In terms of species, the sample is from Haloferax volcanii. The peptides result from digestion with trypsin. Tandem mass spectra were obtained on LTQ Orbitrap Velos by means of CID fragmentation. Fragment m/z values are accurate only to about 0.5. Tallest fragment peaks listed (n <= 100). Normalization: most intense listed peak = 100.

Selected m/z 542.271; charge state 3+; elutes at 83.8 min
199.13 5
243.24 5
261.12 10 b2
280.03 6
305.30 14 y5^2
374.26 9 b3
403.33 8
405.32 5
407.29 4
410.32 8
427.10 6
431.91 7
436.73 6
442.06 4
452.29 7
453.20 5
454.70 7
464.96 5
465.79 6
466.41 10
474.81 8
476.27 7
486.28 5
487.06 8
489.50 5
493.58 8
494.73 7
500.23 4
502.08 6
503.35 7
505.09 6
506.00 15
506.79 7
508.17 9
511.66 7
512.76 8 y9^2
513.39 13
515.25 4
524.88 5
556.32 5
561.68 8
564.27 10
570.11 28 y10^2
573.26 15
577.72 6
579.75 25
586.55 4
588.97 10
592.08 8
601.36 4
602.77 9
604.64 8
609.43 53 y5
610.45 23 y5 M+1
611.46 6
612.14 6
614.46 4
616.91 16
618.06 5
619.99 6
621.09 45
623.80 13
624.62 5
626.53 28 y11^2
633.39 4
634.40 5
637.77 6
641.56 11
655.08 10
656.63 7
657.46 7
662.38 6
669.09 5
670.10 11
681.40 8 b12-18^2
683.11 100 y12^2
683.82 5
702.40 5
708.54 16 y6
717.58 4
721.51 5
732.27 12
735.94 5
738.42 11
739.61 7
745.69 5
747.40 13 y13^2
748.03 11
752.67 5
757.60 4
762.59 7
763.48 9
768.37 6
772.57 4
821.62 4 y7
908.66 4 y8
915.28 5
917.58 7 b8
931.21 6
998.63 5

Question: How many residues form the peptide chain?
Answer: 14 residues long.

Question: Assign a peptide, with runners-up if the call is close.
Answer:
1. MELLDDSIVPEHAR	0.99

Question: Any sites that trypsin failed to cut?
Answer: Missed sites: 0.

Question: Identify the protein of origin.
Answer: Acyl-CoA/acyl-ACP dehydrogenase (JK351_01330, A0A8T5CUA6), residues 1 to 14 (not unique: other genes encoding it, 1).

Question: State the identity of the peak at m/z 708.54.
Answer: m/z 708.54 is identified as y6, representing the last 6 residues (VPEHAR), charge 1+.